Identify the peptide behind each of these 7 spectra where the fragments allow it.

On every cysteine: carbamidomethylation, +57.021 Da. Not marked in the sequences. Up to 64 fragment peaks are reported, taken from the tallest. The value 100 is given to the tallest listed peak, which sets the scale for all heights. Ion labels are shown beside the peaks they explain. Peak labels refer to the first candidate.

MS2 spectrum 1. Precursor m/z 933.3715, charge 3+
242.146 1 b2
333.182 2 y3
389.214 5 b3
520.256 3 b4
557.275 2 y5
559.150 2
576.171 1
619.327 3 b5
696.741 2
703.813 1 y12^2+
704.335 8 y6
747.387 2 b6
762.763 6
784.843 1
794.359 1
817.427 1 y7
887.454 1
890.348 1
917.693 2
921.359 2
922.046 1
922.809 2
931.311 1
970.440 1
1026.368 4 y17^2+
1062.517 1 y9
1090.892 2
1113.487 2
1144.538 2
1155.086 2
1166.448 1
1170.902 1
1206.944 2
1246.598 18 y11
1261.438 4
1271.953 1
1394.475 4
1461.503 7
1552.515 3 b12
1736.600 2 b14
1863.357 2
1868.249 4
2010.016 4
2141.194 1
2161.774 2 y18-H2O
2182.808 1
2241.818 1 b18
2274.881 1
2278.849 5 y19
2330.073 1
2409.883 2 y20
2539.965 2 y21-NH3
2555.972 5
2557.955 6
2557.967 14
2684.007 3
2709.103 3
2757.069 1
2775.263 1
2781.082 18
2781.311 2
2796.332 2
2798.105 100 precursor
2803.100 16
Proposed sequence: LQFMVQGCENM(ox)CPSMNLFSHGTR and a calcium ion in place of two protons (+37.947 Da), position not fixed by the fragments, 90%
Species: Mus musculus

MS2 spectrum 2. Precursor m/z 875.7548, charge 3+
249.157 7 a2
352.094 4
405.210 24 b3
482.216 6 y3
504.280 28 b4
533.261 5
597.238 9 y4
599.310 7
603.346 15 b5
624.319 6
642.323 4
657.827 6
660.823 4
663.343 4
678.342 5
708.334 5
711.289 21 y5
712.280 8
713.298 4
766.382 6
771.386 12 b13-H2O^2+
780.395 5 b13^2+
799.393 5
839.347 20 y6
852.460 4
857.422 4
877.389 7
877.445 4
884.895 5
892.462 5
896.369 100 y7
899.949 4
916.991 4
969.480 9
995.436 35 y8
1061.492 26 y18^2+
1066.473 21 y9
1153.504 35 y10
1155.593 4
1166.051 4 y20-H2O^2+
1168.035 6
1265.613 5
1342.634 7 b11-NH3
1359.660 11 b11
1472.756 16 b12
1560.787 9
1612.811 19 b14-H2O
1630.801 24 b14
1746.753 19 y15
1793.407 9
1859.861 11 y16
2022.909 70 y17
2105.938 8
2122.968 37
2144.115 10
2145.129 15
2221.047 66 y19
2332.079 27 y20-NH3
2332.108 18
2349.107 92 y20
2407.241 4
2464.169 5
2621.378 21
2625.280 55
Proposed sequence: YIQVVYLHN(deam)NNISAVGQNDFCR, 35%; or YIQVVYLHNNN(deam)ISAVGQNDFCR, 30%; or YIQVVYLHNN(deam)NISAVGQNDFCR, 30%
Positional isomers that this scan does not fully resolve.
Species: Mus musculus

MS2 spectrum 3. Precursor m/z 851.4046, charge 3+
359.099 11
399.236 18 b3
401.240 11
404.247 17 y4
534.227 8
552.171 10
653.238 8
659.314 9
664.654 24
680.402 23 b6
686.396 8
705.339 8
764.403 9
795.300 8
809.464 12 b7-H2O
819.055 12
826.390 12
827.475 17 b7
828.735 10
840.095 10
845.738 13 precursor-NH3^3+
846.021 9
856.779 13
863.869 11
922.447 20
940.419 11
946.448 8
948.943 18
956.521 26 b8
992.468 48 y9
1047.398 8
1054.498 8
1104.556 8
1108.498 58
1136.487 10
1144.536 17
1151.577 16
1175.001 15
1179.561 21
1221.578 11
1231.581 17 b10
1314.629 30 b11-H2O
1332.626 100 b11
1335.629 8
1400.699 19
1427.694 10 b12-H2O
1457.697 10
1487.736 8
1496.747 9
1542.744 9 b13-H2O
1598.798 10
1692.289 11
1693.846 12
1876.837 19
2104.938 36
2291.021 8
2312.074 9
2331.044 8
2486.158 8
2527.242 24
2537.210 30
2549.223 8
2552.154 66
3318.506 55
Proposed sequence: EIRPLAFECDTLDNN(deam)EMVASVK, 50%; or EIRPLAFECDTLDN(deam)NEMVASVK, 35%
Positional isomers that this scan does not fully resolve.
Species: Mus musculus

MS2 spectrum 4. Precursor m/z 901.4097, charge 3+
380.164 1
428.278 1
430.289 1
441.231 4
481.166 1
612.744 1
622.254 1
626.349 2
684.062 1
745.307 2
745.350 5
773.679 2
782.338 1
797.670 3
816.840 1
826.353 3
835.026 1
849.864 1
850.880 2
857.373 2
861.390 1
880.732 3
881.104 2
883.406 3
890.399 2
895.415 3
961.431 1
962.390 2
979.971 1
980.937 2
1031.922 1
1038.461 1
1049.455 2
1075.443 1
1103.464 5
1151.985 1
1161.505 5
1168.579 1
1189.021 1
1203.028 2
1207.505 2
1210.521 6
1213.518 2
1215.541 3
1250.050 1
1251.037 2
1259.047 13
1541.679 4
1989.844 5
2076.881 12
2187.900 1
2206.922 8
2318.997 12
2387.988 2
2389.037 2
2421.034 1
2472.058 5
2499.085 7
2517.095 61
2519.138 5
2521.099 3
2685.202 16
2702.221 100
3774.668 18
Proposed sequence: not identified

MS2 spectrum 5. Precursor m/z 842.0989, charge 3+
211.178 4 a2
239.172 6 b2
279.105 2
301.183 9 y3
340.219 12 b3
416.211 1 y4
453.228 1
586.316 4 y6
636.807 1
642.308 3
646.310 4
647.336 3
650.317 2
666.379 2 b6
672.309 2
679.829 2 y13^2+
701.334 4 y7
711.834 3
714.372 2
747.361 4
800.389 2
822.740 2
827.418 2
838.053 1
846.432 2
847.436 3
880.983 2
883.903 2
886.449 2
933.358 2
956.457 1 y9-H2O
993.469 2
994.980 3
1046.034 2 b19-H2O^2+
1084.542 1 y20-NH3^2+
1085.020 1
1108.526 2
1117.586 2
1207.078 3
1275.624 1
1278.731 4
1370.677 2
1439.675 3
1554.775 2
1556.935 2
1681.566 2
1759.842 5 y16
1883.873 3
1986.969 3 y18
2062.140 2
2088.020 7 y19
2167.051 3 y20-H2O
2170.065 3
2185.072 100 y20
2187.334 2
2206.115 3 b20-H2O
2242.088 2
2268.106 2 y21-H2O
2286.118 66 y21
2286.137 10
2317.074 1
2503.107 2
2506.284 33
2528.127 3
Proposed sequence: (+26)-VLTPTQVMNRPSSISWDGLDPGK, 85%
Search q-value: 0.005
Species: Mus musculus

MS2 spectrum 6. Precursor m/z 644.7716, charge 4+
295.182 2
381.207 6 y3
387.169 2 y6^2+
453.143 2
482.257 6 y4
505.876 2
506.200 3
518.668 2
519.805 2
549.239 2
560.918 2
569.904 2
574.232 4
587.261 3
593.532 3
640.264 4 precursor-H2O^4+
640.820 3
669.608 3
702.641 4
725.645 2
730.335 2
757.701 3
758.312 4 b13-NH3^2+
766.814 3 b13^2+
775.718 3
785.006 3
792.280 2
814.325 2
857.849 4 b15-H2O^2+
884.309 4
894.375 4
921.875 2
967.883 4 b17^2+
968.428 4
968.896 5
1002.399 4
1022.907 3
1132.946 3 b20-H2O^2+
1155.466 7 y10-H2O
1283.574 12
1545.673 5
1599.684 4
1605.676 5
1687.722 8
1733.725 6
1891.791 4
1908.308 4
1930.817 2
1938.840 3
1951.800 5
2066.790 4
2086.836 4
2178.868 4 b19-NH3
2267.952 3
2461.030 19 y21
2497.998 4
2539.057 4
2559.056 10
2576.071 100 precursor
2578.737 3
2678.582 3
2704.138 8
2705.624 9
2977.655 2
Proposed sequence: DDNPSLPPFERPEAEAMCTSFK with a calcium ion in place of two protons (+37.947 Da) (unlocalised), 40%

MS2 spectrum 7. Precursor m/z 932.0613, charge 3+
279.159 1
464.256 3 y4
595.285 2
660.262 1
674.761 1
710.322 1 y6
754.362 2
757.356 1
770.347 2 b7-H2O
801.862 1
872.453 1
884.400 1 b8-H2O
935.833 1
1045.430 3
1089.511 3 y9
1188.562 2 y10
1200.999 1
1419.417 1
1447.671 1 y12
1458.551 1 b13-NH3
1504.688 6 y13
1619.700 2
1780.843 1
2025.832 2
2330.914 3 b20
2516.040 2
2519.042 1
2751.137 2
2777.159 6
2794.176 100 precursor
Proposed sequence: M(ox)VANQLDNCMN(-nh3)GQMVEHLMDSVMK, 20%; or M(ox)VANQLDN(-nh3)CMNGQMVEHLMDSVMK, 10%
Positional isomers that this scan does not fully resolve.

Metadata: Sample source (organism): Mus musculus. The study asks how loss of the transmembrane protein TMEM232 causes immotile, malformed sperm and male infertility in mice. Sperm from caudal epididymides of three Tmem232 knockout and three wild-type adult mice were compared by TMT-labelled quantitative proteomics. Digestion of the proteins employed trypsin. The mass spectrometer used for acquisition was timsTOF Pro. Fragments with a clear isotope pattern were recalculated as singly charged ions.